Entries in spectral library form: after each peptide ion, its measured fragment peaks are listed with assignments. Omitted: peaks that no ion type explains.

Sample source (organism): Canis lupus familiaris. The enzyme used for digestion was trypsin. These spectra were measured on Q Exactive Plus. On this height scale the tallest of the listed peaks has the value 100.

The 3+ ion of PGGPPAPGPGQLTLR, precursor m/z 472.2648
{784.467, 100} y7
{477.246, 80} b6
{175.119, 73} y1
{841.489, 69} y8
{687.414, 63} y6
{309.155, 58} b4
{155.081, 52} b2
{449.251, 47} a6
{938.542, 46} y9
{502.338, 39} y4
{127.087, 32} a2
{389.251, 30} y3
{212.103, 28} b3
{187.144, 25} internal LT-CO
{283.140, 21} internal PGQ
{378.214, 20} a5
{266.150, 19} internal PPA
{630.393, 19} y5
{406.208, 18} b5
{271.176, 14} y2-NH3
{215.139, 12} internal LT
{323.170, 11} internal GPPA
{101.071, 11} immonium Q
{288.203, 10} y2
{252.134, 10} internal GPP
{670.394, 9} y6-NH3
{169.097, 8} internal PA
{112.087, 8} immonium R-NH3
{226.118, 7} internal APG
Probability correct: 0.99